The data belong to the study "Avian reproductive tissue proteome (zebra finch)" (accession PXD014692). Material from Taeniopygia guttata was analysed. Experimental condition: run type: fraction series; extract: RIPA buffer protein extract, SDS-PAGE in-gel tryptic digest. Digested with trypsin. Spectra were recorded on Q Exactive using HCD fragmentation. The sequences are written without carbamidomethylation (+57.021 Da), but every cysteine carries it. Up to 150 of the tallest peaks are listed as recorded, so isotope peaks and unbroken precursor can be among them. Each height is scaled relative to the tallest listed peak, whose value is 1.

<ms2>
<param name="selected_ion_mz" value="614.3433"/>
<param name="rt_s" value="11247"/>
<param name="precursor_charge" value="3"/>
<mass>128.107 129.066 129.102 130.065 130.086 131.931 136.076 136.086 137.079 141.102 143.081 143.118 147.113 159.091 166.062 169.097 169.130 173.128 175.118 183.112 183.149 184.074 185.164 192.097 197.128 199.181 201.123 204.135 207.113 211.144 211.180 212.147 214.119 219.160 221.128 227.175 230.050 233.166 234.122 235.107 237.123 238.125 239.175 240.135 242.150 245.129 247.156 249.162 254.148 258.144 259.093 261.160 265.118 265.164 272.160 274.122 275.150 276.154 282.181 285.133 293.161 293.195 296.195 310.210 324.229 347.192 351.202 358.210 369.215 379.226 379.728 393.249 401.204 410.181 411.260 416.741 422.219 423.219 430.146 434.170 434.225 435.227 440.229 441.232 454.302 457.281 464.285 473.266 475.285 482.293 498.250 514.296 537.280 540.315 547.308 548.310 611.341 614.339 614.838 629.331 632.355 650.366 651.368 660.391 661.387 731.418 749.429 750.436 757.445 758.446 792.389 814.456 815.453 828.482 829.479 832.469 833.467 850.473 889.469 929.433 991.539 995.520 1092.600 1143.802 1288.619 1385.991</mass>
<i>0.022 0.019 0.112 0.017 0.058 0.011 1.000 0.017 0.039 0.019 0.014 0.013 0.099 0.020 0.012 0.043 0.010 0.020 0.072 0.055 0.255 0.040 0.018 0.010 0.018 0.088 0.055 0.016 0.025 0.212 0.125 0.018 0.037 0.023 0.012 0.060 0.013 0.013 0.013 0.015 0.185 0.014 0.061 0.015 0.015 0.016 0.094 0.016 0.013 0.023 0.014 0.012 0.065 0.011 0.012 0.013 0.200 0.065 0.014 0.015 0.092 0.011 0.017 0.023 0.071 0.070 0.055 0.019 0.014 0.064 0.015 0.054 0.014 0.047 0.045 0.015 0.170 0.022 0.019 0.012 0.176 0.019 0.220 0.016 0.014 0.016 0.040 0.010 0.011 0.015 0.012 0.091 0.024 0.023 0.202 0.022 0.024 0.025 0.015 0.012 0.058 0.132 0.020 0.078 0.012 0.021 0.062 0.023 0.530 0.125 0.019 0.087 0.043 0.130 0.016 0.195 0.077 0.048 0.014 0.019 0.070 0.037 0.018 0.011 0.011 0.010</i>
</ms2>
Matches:
#1 [Acetyl]-IHFPLVTYAPIISAEK	85%
Modified residues: acetylation on the N-terminus
Calculated mass: 1840.0135 Da
Explained intensity: 79%
Backbone bonds with an ion: 13 of 15
From protein: Tubulin alpha chain (LOC100229371, A0A674GS85)
Position in protein: 265-280
Identified fragments:
ion	m/z
a(1)	128.11
y(1)-H2O	129.10
y(1)-NH3	130.09
immonium Y	136.08
immonium Y iso1	137.08
int AP-CO	141.10
y(1)	147.11
int AP	169.10
int VT-CO	173.13
int VT-H2O	183.11
int PL-CO	183.15
int II-CO	199.18
int VT	201.12
int YA-CO	207.11
int PL	211.14
int PL iso1	212.15
int II	227.18
int YA	235.11
int TY-CO	237.12
int TY-CO iso1	238.13
int FP	245.13
int ISA-H2O	254.15
y(2)-H2O	258.14
int TY	265.12
a(2)	265.16
int ISA	272.16
b(2)-H2O	275.15
b(2)-H2O iso1	276.15
int API	282.18
int HF	285.13
b(2)	293.16
int PLV	310.21
int PII	324.23
y(3)	347.19
int FPL	358.21
y(7)++	379.23
y(7)++ iso1	379.73
int ISAE	401.20
int PLVT	411.26
b(7)-H2O++	416.74
b(3)-H2O	422.22
b(3)-H2O iso1	423.22
y(4)	434.23
int VTYA	435.23
b(3)	440.23
b(3) iso1	441.23
int FPLV	457.28
int PIISA	482.29
b(4)	537.28
y(5)	547.31
y(5) iso1	548.31
int PIISAE	611.34
b(5)-H2O	632.36
b(5)	650.37
b(5) iso1	651.37
y(6)	660.39
b(6)-H2O	731.42
b(6)	749.43
b(6) iso1	750.44
y(7)	757.45
y(7) iso1	758.45
y(8)	828.48
y(8) iso1	829.48
b(7)-H2O	832.47
b(7)-H2O iso1	833.47
b(7)	850.47
y(9)	991.54
y(10)	1092.60